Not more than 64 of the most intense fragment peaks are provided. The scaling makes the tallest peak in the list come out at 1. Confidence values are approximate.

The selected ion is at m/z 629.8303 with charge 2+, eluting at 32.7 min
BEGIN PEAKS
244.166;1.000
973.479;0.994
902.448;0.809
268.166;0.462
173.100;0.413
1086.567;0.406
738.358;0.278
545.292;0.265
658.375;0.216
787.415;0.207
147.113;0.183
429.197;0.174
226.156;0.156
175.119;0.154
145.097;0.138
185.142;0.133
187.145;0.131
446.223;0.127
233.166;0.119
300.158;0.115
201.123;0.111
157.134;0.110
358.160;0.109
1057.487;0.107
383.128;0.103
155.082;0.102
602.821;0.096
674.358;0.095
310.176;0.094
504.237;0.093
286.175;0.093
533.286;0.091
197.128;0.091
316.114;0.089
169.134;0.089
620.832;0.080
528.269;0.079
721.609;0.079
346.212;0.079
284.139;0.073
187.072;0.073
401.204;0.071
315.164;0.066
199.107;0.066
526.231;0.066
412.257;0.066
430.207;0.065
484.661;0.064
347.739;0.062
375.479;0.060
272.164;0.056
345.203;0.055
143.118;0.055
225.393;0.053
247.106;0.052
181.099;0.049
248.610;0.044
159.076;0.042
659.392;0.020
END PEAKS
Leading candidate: ATLADELVSDPK (very high)
Mods: none
Molecular formula: C54H91N13O21
Error: +0.6 ppm
Cleavages seen: 9 of 11
Measured neutral mass: 1257.646 Da
Identified fragments: 244.166 y2; 973.479 y9; 902.448 y8; 268.166 b3-H2O; 1086.567 y10; 545.292 y5; 658.375 y6; 787.415 y7; 147.113 y1; 429.197 y4-NH3; 226.156 y2-H2O; 145.097 a2; 446.223 y4; 358.160 DEL internal; 155.082 b2-H2O; 286.175 b3; 316.114 ADE internal; 528.269 y5-NH3; 187.072 AD internal; 401.204 TLAD internal; 159.076 AD-CO internal

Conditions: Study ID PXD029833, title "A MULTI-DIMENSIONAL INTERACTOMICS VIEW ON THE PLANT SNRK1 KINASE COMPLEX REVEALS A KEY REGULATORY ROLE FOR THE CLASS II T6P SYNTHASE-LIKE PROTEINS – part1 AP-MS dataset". organism=Arabidopsis thaliana. The digesting enzyme was trypsin.